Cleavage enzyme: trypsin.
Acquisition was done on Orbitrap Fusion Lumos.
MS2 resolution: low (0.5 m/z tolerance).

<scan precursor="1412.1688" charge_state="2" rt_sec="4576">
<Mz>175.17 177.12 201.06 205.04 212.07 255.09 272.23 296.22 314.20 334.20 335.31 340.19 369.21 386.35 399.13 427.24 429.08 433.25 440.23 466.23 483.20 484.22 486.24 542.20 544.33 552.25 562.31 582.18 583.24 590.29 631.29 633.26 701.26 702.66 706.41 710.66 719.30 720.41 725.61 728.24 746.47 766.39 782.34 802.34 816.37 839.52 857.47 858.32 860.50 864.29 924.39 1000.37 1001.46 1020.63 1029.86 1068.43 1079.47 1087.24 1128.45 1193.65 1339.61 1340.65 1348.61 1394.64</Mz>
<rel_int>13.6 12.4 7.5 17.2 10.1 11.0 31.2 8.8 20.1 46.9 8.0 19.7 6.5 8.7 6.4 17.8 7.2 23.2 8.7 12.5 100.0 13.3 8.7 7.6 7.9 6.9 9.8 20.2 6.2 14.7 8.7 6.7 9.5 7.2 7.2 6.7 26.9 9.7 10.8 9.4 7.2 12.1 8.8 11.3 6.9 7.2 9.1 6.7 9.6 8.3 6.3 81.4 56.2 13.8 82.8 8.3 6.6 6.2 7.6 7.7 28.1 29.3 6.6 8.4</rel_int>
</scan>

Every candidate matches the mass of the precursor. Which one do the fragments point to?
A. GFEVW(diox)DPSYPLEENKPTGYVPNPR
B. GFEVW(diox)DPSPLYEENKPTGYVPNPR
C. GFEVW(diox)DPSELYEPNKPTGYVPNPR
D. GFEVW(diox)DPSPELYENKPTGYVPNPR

C, i.e. GFEVW(diox)DPSELYEPNKPTGYVPNPR. Ion types: b and y; matched: 14 for A, 14 for B, 17 for C and 14 for D.

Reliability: 0.90
Fragment ions: 175.17 is y1+, 177.12 is a2+, 205.04 is b2+, 255.09 is y2-NH3+, 272.23 is y2+, 334.20 is b3+, 369.21 is y3-NH3+, 386.35 is y3+, 433.25 is b4+, 466.23 is y4-NH3+, 483.20 is y4+, 484.22 is y4+ iso1, 582.18 is y5+, 583.24 is y5+ iso1, 633.26 is b5-H2O+, 728.24 is y6-NH3+, 766.39 is b6+, 802.34 is y7+, 816.37 is y14++, 1000.37 is y9+, 1001.46 is y9+ iso1, 1020.63 is y18-H2O++, 1029.86 is y18++, 1079.47 is b9+, 1087.24 is y19++, 1128.45 is y10+, 1339.61 is y12+, 1340.65 is y12+ iso1